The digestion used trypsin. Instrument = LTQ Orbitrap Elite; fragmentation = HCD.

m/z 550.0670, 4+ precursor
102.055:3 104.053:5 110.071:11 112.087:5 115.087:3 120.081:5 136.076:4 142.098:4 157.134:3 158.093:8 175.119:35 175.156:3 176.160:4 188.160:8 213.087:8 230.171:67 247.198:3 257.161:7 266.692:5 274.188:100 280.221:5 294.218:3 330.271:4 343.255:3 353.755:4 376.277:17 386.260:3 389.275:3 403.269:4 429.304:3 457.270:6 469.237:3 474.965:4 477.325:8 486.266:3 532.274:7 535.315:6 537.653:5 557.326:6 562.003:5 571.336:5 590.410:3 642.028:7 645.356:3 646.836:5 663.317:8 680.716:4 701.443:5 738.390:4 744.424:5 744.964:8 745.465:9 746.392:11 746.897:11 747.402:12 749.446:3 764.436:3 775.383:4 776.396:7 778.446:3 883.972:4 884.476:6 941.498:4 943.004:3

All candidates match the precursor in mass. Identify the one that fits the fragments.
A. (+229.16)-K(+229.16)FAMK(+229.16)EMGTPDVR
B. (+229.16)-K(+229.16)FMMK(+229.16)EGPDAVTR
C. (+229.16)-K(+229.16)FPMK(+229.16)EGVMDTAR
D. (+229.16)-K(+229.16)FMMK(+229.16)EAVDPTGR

Answer: A
Matching the b and y ions to the spectrum gives 10 for A, 2 for B, 2 for C and 2 for D.

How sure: near certain, 98%
Ion assignments: 102.055 is E immonium; 104.053 is M immonium; 112.087 is R-17 immonium; 120.081 is F immonium; 158.093 is y1-17; 175.119 is y1; 230.171 is intact tag; 257.161 is y2-17; 274.188 is y2; 294.218 is b1^2; 403.269 is b3^2; 469.237 is y4-17; 474.965 is b6^3; 486.266 is y4; 537.653 is b8^3; 571.336 is b9^3; 642.028 is b11^3; 775.383 is y7